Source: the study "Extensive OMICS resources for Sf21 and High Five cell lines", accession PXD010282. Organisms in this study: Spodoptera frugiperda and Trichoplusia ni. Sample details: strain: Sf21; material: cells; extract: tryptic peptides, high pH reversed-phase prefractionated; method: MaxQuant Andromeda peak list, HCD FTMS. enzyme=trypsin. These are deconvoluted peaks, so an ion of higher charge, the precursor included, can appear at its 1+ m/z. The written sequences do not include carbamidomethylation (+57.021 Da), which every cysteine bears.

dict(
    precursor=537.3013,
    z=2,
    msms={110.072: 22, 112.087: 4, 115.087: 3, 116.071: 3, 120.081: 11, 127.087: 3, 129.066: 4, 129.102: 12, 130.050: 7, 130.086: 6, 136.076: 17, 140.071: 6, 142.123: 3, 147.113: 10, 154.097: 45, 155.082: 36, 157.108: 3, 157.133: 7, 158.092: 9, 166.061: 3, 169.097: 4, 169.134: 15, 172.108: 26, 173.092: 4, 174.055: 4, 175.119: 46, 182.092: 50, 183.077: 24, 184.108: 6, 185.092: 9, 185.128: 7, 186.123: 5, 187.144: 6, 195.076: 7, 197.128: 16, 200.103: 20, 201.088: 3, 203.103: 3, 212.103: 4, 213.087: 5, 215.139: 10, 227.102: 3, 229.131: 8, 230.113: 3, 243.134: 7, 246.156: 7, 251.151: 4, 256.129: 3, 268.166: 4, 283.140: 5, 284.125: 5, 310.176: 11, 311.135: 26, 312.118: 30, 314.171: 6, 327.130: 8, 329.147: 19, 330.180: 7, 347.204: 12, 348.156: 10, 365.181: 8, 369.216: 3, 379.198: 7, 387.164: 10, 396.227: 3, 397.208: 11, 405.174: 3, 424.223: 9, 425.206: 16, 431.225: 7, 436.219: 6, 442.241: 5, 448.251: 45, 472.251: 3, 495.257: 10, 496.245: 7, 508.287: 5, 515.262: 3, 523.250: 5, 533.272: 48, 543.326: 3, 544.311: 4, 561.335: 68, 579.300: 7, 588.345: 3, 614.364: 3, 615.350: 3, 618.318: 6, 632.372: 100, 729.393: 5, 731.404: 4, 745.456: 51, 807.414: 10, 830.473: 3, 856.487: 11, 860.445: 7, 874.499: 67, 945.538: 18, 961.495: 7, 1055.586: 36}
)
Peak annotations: [(632.372, "y6"), (561.335, "y5"), (874.499, "y8"), (745.456, "y7"), (182.092, "b2-H2O"), (175.119, "y1"), (448.251, "y4"), (155.082, "internal TA-H2O"), (312.118, "b3-NH3"), (311.135, "b3-H2O"), (172.108, "a2"), (183.077, "b2-NH3"), (200.103, "b2"), (329.147, "b3"), (945.538, "y9"), (425.206, "b4-NH3"), (197.128, "internal LT-H2O"), (347.204, "y3"), (856.487, "y8-H2O"), (215.139, "internal LT"), (495.257, "b5-H2O"), (158.092, "y1-NH3"), (185.092, "internal TT-H2O"), (424.223, "b4-H2O"), (229.131, "y2-NH3"), (330.180, "y3-NH3"), (185.128, "internal LA"), (246.156, "y2"), (496.245, "b5-NH3"), (243.134, "internal EL"), (431.225, "y4-NH3"), (157.133, "internal LA-CO"), (187.144, "internal LT-CO"), (314.171, "internal AEL"), (173.092, "internal TA"), (112.087, "Imm-R-NH3"), (544.311, "y5-NH3"), (543.326, "y5-H2O"), (201.088, "internal AE"), (614.364, "y6-H2O"), (615.350, "y6-NH3"), (157.108, "y1-H2O"), (203.103, "internal TT")]
Matches:
- QAELALTTAR [secure, 99%]
Modified residues: none; Elemental formula: C45H80N14O16; Calculated monoisotopic mass: 1072.5877 Da; Share of listed intensity explained: 64%; Backbone bonds with an ion: 9 of 9; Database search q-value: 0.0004; Order taken from the database: none